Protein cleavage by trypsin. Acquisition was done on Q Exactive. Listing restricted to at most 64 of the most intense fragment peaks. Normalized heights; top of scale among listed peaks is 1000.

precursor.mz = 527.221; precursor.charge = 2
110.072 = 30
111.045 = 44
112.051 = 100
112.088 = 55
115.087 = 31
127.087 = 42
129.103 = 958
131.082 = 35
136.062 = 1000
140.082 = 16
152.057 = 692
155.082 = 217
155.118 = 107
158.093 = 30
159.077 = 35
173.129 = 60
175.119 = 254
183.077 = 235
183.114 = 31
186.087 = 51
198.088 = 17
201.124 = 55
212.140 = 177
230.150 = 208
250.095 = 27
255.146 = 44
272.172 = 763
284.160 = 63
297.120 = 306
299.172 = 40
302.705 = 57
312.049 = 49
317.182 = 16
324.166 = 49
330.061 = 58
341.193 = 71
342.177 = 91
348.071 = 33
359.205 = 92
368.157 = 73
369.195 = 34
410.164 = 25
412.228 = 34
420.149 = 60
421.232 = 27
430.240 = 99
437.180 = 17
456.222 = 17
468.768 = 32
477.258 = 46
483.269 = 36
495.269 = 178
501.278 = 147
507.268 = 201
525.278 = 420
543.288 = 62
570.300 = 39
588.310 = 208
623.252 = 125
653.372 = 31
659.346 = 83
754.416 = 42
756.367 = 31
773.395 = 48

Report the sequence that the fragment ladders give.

At charge 2+, a precursor m/z of 527.221 gives a neutral mass of 1052.427 Da.

Series: y; read from: C-terminus; start: water plus a proton (19.018):
y1 175.119: +156.101 = R
y3 359.205: +184.086 = a mass that would fit P + S
y4 430.240: +71.035 = A
y5 501.278: +71.038 = A
y6 588.310: +87.032 = S
y7 659.346: +71.036 = A
y8 773.395: +114.049 = N
Last y ion to MH+: 280.04 = a gap of unknown composition

Partial sequence: (280.04 Da)NASAA(184.086 Da)R.

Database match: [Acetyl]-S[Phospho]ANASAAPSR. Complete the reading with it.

The gap of 280.04 is [Acetyl]-S[Phospho]A, calculated 280.046.
The gap of 184.086 is PS, calculated 184.085.
Its calculated mass is 1052.429 Da, and the precursor gives 1052.427.

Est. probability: 98%
Peak assignments: 175.119 = y1, 359.205 = y3, 430.240 = y4, 501.278 = y5, 588.310 = y6, 659.346 = y7, 773.395 = y8, 158.093 = y1-17, 341.193 = y3-18, 342.177 = y3-17, 412.228 = y4-18, 483.269 = y5-18, 570.300 = y6-18, 756.367 = y8-17, 183.077 = b2-98, 297.120 = b3-98, 368.157 = b4-98, 112.088 = immonium R-17